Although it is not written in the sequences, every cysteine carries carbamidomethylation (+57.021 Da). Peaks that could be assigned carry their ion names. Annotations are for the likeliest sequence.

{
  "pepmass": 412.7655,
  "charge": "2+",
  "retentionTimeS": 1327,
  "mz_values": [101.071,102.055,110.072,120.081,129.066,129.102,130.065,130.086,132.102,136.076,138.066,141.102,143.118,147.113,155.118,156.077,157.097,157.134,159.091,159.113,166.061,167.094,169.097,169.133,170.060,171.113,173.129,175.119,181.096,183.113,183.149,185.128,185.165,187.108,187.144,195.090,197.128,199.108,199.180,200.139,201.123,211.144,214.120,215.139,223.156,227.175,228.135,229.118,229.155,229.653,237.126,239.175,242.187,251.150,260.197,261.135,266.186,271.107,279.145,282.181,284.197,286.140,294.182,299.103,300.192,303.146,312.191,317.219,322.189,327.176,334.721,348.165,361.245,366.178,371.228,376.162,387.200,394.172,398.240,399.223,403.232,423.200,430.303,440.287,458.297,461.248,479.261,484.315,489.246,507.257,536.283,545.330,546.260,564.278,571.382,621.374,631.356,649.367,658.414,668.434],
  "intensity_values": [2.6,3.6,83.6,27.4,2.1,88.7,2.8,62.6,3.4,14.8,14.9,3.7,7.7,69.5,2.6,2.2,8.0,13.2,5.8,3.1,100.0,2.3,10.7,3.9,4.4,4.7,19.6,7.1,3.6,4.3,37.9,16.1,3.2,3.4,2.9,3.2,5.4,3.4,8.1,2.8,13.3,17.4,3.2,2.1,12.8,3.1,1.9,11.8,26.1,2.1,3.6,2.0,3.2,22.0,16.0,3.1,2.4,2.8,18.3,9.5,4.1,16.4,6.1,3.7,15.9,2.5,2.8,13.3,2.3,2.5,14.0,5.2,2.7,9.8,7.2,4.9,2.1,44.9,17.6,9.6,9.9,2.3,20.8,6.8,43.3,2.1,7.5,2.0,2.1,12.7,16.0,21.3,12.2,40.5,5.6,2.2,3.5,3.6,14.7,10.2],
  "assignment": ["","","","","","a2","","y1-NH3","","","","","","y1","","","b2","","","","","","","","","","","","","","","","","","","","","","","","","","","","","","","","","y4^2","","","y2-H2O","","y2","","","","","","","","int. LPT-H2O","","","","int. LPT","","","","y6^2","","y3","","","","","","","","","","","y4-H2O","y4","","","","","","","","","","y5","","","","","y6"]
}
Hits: {"GVPLPTLK": "very strong, 99%"}
PTMs: none; Theoretical neutral mass: 823.5167 Da; Bonds covered: 6 of 7; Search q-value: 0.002; Source protein: Ubiquitin-like protein MDY2 (MDY2, Q12285); Observed mass: 823.516 Da; Termini: one end was not made by the enzyme; Order not fixed by the main ion series: G1-V2

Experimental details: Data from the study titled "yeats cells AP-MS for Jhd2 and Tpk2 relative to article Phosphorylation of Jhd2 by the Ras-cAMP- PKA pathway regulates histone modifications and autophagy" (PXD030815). Source species: Saccharomyces cerevisiae. Conditions of this sample: material: affinity-purified protein complexes from cell lysate; medium: YPD rich medium; time: grown to OD600 1.0; extract: anti-FLAG or IgG bead affinity purification, on-bead trypsin digest. Enzyme: trypsin. How were the spectra acquired? On Q Exactive HF, using HCD.